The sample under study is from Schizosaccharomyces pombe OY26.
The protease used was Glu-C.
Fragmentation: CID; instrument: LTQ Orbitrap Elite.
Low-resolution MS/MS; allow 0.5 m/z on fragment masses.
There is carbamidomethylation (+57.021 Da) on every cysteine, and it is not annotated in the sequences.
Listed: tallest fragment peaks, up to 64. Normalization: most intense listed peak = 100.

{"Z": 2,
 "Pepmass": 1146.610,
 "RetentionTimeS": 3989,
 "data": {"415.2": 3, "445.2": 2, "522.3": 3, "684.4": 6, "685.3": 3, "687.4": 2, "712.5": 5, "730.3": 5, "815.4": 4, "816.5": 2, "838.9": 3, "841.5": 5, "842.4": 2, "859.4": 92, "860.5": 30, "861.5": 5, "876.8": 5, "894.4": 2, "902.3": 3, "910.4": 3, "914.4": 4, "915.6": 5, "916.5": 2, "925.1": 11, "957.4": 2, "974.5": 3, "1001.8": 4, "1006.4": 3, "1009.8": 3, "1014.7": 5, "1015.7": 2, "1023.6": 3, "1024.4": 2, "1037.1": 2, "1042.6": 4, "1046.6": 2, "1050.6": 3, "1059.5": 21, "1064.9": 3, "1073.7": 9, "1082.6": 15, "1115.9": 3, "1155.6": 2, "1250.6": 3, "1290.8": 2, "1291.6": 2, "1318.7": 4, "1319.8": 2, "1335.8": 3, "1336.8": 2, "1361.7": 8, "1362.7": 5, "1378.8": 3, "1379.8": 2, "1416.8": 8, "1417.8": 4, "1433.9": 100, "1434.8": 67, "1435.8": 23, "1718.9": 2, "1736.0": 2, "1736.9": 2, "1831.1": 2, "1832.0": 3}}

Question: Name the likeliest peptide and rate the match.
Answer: AIQKVFARQIYDSRGNPTVE
Match probability: 0.99

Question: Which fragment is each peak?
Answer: 445.2 (y4) | 859.4 (y8) | 974.5 (y9) | 1250.6 (y11) | 1378.8 (y12) | 687.4 (b6) | 914.4 (b8) | 1042.6 (b9) | 1155.6 (b10) | 1318.7 (b11) | 1433.9 (b12) | 841.5 (y8-H2O) | 957.4 (y9-NH3) | 1361.7 (y12-NH3) | 522.3 (b5-H2O) | 1416.8 (b12-NH3) | 1831.1 (b16-NH3) | 730.3 (a7) | 1014.7 (a9) | 1290.8 (a11) | 860.5 (y8 iso1) | 1319.8 (b11 iso1) | 1362.7 (y12-NH3 iso1) | 1379.8 (y12 iso1) | 1417.8 (b12-NH3 iso1) | 1434.8 (b12 iso1) | 1832.0 (b16-NH3 iso1)